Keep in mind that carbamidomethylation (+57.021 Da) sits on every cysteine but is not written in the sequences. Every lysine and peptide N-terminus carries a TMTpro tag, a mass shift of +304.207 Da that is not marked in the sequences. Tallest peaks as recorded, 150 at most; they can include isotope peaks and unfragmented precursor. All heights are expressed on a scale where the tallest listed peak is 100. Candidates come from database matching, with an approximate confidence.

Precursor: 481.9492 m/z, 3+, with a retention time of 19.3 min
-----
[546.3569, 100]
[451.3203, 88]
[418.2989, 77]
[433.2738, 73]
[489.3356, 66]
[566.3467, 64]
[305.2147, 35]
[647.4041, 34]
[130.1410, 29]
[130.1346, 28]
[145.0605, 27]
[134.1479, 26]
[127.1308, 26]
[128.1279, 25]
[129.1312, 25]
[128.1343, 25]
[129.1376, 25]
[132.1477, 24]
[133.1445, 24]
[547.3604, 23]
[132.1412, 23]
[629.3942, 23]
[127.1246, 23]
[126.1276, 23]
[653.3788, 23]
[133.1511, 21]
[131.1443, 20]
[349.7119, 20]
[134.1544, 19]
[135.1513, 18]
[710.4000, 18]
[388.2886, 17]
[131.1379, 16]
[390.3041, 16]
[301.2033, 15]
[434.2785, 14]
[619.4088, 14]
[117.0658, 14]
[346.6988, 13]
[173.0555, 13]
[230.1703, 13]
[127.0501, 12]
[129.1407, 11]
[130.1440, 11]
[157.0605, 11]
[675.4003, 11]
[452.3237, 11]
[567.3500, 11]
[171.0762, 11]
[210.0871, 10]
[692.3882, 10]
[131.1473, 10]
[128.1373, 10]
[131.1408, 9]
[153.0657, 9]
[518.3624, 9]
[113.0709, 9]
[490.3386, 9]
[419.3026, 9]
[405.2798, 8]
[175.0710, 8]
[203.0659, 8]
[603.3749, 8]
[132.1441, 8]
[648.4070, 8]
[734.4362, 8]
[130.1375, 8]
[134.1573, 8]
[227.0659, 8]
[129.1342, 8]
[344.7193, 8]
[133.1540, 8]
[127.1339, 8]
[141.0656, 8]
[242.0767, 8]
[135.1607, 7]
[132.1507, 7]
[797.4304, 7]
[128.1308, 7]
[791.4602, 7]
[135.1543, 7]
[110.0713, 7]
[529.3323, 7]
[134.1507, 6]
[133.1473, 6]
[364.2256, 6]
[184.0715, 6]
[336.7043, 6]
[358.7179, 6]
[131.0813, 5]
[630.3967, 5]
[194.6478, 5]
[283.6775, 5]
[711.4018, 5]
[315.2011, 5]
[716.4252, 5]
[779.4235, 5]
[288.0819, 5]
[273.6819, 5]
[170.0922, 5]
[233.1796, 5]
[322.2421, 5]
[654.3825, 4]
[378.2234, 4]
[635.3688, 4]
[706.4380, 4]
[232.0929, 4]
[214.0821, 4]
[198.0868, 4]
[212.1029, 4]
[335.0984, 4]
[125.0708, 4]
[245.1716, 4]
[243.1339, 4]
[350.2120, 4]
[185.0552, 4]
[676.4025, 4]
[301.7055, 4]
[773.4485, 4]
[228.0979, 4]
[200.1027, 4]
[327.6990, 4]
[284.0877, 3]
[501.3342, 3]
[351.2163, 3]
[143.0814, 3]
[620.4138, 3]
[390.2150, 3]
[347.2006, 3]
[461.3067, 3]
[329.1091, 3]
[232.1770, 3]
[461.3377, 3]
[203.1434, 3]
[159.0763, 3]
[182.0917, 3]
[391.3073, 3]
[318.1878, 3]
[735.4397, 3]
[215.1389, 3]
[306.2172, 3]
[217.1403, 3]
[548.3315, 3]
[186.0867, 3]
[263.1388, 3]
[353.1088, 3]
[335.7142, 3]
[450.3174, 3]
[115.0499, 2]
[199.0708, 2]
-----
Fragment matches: y1 at 451.3203; y2 at 566.3467; y2++ at 283.6775; y3 at 653.3788; y4 at 710.4000; y5 at 797.4304; b1 at 418.2989; b2 at 489.3356; b3 at 546.3569; b4 at 647.4041; b5 at 734.4362; b6 at 791.4602; y2-H2O at 548.3315; y3-H2O at 635.3688; y3-H2O++ at 318.1878; y4-H2O at 692.3882; y4-H2O++ at 346.6988; y5-H2O at 779.4235; y5-H2O++ at 390.2150; b4-H2O at 629.3942; b5-H2O at 716.4252; b6-H2O at 773.4485; a1 at 390.3041; a2 at 461.3377; a3 at 518.3624; a4 at 619.4088; a5 at 706.4380; int. SG-CO at 117.0658; int. SG-H2O at 127.0501; int. GT-CO at 131.0813; int. GT-H2O at 141.0656; int. SG at 145.0605; int. GT at 159.0763; int. SD-CO at 175.0710; int. SD-H2O at 185.0552; int. SD at 203.0659; int. SGS-H2O at 214.0821; int. SGS at 232.0929; intact tag at 305.2147; reporter ion at 126.1276; reporter ion at 127.1246; reporter ion at 127.1308; reporter ion at 127.1339; reporter ion at 128.1279; reporter ion at 128.1308; reporter ion at 128.1343; reporter ion at 128.1373; reporter ion at 129.1312; reporter ion at 129.1342; reporter ion at 129.1376; reporter ion at 129.1407; reporter ion at 130.1346; reporter ion at 130.1375; reporter ion at 130.1410; reporter ion at 130.1440; reporter ion at 131.1379; reporter ion at 131.1408; reporter ion at 131.1443; reporter ion at 131.1473; reporter ion at 132.1412; reporter ion at 132.1441; reporter ion at 132.1477; reporter ion at 132.1507; reporter ion at 133.1445; reporter ion at 133.1473; reporter ion at 133.1511; reporter ion at 133.1540; reporter ion at 134.1479; reporter ion at 134.1507; reporter ion at 134.1544; reporter ion at 134.1573; reporter ion at 135.1513; reporter ion at 135.1543; reporter ion at 135.1607; intact tag M+1 at 306.2172; y4-H2O++ M+1 at 347.2006; a1 M+1 at 391.3073; b1 M+1 at 419.3026; y1 M+1 at 452.3237; b2 M+1 at 490.3386; b3 M+1 at 547.3604; y2 M+1 at 567.3500; a4 M+1 at 620.4138; b4-H2O M+1 at 630.3967; b4 M+1 at 648.4070; y3 M+1 at 654.3825; y4 M+1 at 711.4018; b5 M+1 at 735.4397
Candidates:
- LAGTSGSDK: 0.99
Theoretical neutral mass: 1442.8226 Da | Error: +2.2 ppm | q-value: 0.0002 | Protein's organism: Homo sapiens | Measured neutral mass: 1442.826 Da | Residues whose order the peaks leave open: none

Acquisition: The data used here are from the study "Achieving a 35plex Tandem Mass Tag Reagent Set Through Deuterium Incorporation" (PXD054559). Sample species: Homo sapiens. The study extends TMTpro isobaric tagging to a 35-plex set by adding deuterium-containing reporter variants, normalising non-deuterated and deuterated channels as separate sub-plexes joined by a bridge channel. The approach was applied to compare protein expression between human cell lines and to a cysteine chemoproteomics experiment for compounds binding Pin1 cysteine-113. Sample conditions: material: cells. The sample was digested using trypsin. MS2 fragmentation method: HCD.